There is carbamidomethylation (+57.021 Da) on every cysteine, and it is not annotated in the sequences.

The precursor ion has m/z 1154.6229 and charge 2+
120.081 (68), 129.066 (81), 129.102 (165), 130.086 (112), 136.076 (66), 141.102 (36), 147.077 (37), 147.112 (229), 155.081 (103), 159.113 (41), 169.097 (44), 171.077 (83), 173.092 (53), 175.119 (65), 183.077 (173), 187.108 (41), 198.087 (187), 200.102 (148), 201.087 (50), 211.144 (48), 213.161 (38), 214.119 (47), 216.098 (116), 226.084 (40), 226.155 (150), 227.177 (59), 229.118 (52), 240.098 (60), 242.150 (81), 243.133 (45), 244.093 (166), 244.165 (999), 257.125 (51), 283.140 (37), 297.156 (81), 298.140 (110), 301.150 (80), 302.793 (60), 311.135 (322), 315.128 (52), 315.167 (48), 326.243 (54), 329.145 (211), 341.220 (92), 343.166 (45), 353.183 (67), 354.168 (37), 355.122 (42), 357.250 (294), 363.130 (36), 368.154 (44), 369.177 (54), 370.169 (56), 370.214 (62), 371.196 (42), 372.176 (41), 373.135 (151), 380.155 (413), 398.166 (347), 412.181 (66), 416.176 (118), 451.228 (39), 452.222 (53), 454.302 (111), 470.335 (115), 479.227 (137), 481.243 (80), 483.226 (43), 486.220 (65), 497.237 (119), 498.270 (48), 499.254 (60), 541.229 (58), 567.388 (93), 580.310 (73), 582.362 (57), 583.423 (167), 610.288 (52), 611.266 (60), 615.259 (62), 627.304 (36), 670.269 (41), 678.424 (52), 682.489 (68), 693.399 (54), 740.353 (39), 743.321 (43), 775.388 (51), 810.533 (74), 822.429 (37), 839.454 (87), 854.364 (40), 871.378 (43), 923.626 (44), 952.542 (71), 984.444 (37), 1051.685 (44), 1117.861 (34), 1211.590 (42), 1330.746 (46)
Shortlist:
  EAQSVNEELEQQLQVLLLPK: confident, 99%
PTMs: none
Calculated monoisotopic mass: 2307.2322 Da
Mass error: -0.4 ppm
Explained intensity: 51%
Protein match: Peptide chain release factor 1 (prfA, B4EVR7)
Protein's organism: Proteus mirabilis
Peak annotations: 129.10: y(1)-18, 130.09: y(1)-17, 147.11: y(1), 173.09: a(2), 183.08: b(2)-18, 201.09: b(2), 226.16: y(2)-18, 244.17: y(2), 297.16: int QSV-18, 301.15: a(3), 311.14: b(3)-18, 315.17: int QSV, 326.24: int VLL, 329.15: b(3), 341.22: int LQV, 354.17: int EEL-18, 355.12: int NEE-18, 357.25: y(3), 372.18: int EEL, 373.14: int NEE, 398.17: b(4)-18, 416.18: b(4), 454.30: int LQVL, 470.34: y(4), 486.22: int NEEL, 497.24: b(5)-18, 498.27: int QQLQ, 499.25: int LEQQ, 583.42: y(5), 682.49: y(6), 810.53: y(7), 923.63: y(8), 1051.69: y(9)

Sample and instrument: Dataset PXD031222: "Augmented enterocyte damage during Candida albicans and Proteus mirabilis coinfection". Species listed for the study: Candida albicans and Proteus mirabilis HI4320. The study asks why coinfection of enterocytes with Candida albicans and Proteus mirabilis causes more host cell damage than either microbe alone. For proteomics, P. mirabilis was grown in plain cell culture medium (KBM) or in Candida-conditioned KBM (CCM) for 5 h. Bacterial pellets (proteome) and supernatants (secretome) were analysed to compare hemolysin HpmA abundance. The sample: strain: HI4320; medium: KBM cell culture medium; treatment: none (unconditioned medium); time: 5 h. Protease: trypsin. Data acquired on Q Exactive HF.